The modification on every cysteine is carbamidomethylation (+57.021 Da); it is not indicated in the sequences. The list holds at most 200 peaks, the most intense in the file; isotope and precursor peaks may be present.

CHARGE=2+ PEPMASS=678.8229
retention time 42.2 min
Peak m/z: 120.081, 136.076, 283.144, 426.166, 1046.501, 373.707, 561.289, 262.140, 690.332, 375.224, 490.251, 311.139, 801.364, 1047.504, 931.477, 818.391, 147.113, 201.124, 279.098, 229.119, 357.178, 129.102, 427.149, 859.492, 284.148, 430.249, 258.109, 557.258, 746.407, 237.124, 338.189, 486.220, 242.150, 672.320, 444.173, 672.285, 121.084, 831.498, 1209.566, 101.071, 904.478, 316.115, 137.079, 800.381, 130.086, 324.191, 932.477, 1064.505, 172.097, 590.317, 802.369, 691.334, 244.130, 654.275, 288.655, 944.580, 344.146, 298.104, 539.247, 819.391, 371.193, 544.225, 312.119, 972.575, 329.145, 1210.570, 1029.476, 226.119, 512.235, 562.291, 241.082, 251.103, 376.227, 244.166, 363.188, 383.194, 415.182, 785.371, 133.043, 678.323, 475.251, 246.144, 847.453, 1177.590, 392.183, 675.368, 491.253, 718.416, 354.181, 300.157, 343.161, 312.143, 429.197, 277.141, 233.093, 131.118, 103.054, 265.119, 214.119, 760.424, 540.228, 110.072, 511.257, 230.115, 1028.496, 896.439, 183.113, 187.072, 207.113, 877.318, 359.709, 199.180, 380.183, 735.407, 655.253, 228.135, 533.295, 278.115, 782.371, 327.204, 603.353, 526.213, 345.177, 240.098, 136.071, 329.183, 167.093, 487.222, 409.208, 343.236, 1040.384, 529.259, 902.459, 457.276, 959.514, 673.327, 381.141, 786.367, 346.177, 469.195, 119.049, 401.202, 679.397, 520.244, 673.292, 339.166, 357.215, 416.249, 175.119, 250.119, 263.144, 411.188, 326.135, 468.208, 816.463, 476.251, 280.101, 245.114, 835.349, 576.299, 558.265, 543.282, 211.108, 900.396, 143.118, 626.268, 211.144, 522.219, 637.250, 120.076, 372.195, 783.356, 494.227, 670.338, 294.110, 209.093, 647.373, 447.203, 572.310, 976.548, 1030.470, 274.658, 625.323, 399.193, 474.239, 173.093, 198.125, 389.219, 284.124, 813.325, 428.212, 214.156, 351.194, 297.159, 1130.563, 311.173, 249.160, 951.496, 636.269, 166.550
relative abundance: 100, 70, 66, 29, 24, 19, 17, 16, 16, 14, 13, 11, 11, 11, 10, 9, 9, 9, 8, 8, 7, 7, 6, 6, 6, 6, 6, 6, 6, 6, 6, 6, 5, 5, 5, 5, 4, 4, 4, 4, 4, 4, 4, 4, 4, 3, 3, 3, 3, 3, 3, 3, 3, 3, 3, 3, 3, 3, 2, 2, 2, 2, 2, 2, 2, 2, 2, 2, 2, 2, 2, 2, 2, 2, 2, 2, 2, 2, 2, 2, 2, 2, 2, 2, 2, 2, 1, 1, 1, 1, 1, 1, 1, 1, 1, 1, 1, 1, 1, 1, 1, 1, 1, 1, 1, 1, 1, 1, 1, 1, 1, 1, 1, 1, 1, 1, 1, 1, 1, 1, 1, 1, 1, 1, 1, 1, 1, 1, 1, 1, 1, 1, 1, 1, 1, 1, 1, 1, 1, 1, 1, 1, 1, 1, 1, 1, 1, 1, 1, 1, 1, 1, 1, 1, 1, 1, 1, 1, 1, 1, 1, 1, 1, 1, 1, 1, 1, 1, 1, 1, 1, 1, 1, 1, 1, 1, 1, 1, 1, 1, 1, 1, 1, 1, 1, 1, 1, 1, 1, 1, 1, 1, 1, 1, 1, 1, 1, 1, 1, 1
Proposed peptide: FYDLQEADLDK [very high, 99%]
Backbone bonds with an ion: 10 of 10
Source protein: 2-oxoglutarate dehydrogenase-like, mitochondrial (OGDHL, Q9ULD0)
Protein positions: 161-171
Protein's organism: Homo sapiens
Residues the ladder does not order: none
Identified fragments: imm(Q) (101.07), imm(F) (120.08), imm(F) iso1 (121.08), y1-H2O (129.10), y1-NH3 (130.09), imm(Y) (136.08), imm(Y) iso1 (137.08), y1 (147.11), internal AD (187.07), internal DL-CO (201.12), internal LQ-CO (214.16), internal DL (229.12), internal QE-CO (230.12), internal QE-H2O (240.10), internal LQ (242.15), y2-H2O (244.13), y2-NH3 (245.11), internal YD-CO (251.10), internal QE (258.11), y2 (262.14), y2 iso1 (263.14), internal YD (279.10), internal YD iso1 (280.10), a2 (283.14), a2 iso1 (284.15), internal EAD-H2O (298.10), internal ADL (300.16), b2 (311.14), b2 iso1 (312.14), internal EAD (316.12), internal QEA (329.15), internal DLD (344.15), internal DLQ (357.18), y3-H2O (357.22), internal LQE (371.19), internal LQE iso1 (372.20), y3 (375.22), y3 iso1 (376.23), internal YDL (392.18), internal ADLD (415.18), b3 (426.17), internal EADL (429.20), internal QEAD (444.17), internal DLQE (486.22), internal DLQE iso1 (487.22), y4 (490.25), y4 iso1 (491.25), a4 (511.26), internal YDLQ (520.24), b4 (539.25), y5-H2O (543.28), y5 (561.29), y5 iso1 (562.29), y6-H2O (672.32), y6-H2O iso1 (673.33), y6 (690.33), y6 iso1 (691.33), y7-H2O (800.38), y7-NH3 (801.36), y7-NH3 iso1 (802.37), y7 (818.39), y7 iso1 (819.39), y8 (931.48), y8 iso1 (932.48), y9-H2O (1028.50), y9-NH3 (1029.48), y9 (1046.50), y9 iso1 (1047.50), y10 (1209.57), y10 iso1 (1210.57)

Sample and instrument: This one is from Homo sapiens. Experimental condition: clinical group: histologically normal; time: adult; material: kidney; extract: basic reversed-phase peptide fractionation; method: basic reversed-phase fractionation, LTQ Orbitrap Velos; fraction: 14. Acquired with HCD fragmentation.